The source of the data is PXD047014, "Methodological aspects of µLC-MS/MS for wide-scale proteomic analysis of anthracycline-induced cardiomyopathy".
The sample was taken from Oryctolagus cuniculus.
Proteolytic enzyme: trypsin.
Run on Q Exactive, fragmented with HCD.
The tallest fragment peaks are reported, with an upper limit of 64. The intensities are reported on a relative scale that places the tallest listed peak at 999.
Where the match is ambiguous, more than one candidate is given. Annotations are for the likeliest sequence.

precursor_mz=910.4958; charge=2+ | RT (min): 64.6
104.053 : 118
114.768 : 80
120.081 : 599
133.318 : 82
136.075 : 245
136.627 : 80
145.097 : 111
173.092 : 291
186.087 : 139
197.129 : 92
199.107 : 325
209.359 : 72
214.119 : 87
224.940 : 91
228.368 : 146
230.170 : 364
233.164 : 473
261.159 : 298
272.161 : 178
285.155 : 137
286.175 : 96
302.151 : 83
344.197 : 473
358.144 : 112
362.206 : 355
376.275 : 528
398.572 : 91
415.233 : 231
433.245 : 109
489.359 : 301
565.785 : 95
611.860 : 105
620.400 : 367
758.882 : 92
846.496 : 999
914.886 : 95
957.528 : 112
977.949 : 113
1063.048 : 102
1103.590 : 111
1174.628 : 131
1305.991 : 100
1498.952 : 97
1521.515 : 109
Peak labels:
376.275 y1 +K[TMT6plex]
489.359 y2 +L
620.400 y3 +M
846.496 y5 +PE
1103.590 y7 +EQ
1174.628 y8 +A
261.159 b2 +FL
362.206 b3 +T
433.245 b4 +A
957.528 y6-NH3
344.197 b3-H2O
415.233 b4-H2O
233.164 a2
145.097 TA-CO internal
173.092 TA internal
186.087 NA internal
214.119 VN internal
272.161 TAV internal
285.155 AVN internal
286.175 LTA internal
358.144 PEM internal
104.053 M immonium
120.081 F immonium
230.170 intact tag
Candidates:
1. FLTAVNAEQPEMLK[TMT6plex], probability 0.99
Formula: C79[13C]4H135N18[15N]O24S
Precursor error: +1.0 ppm
Share of listed intensity explained: 75%
Bonds covered: 9 of 13
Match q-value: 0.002
Species: Oryctolagus cuniculus
Neutral mass: 1818.977 Da
Stretches of unproven order: F1-L2, V5-N6, E8-Q9, P10-E11